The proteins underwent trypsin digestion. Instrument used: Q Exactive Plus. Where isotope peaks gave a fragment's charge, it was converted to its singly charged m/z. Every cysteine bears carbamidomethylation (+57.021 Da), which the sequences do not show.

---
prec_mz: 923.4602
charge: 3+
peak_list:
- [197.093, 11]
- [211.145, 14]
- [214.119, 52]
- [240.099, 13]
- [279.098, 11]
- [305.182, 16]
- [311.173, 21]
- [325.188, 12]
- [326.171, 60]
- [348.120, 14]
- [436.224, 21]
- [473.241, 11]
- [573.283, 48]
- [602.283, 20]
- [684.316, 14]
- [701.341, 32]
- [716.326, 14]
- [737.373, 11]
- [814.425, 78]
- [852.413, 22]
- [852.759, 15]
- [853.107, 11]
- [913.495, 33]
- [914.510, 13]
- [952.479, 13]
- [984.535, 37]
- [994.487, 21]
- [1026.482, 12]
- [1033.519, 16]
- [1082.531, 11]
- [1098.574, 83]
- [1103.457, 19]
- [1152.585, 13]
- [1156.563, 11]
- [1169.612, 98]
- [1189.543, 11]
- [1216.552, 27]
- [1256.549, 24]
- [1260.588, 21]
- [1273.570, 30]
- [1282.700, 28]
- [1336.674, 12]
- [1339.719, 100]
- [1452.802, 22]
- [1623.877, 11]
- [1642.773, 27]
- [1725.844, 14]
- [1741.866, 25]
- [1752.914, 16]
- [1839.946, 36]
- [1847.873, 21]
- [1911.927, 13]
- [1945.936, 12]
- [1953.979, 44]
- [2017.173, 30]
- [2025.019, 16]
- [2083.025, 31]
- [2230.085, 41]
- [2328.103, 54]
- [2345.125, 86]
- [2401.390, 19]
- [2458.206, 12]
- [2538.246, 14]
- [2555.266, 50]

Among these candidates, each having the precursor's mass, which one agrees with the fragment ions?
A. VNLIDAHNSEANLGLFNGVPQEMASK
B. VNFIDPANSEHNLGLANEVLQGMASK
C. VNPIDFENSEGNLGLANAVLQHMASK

C (VNPIDFENSEGNLGLANAVLQHMASK).

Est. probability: 99%
What each peak is: 305.182: y3; 436.224: y4; 573.283: y5; 701.341: y6; 814.425: y7; 913.495: y8; 984.535: y9; 1098.574: y10; 1169.612: y11; 1282.700: y12; 1339.719: y13; 1452.802: y14; 1623.877: y16; 1752.914: y17; 1839.946: y18; 1953.979: y19; 2083.025: y20; 2230.085: y21; 2345.125: y22; 2458.206: y23; 2555.266: y24; 214.119: b2; 311.173: b3; 684.316: y6-17; 1152.585: y11-17; 2328.103: y22-17; 2538.246: y24-17; 197.093: b2-17; 211.145: int(PI); 325.188: int(NPI); 326.171: int(PID); 473.241: int(PIDF); 602.283: int(PIDFE); 716.326: int(PIDFEN)